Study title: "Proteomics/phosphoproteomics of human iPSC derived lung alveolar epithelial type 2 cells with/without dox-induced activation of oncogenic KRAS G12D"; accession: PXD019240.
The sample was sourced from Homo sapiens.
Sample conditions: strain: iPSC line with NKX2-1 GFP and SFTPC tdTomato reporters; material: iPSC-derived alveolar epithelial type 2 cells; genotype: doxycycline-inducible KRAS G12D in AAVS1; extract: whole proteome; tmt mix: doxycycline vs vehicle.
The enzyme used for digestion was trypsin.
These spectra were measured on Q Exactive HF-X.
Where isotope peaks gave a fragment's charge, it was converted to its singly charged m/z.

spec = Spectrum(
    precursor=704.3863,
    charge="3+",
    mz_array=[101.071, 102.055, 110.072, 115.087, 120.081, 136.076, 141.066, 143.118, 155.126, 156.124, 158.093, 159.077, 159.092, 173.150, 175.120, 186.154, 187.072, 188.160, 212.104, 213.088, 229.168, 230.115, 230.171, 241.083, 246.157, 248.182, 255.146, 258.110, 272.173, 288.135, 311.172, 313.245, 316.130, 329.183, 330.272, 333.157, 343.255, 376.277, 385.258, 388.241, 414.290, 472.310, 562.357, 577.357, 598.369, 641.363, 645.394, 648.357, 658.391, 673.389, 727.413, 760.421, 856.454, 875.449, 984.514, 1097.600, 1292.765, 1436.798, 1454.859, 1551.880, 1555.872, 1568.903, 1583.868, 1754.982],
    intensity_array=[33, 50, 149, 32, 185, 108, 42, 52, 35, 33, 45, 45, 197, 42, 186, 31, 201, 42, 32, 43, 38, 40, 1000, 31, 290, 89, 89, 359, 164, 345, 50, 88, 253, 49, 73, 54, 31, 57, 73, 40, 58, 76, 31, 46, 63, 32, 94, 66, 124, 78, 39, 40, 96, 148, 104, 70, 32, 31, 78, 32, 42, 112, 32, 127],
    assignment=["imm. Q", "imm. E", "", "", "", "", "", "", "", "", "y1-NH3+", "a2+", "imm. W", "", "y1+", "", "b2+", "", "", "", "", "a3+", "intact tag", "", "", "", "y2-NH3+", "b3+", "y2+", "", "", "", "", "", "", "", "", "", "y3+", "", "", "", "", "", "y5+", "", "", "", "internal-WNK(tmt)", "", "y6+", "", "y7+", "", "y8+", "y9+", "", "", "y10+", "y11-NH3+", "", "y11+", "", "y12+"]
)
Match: ADAVWNK(tmt)IQEENVIPR
How sure: 99%
Molecular formula: C91[13C]4H152N25[15N]O28
Monoisotopic mass: 2110.1374 Da
Intensity explained: 52%
Backbone bonds with an ion: 13 of 15
From protein: Leucine-rich PPR motif-containing protein, mitochondrial (LRPPRC, P42704)
Organism: Homo sapiens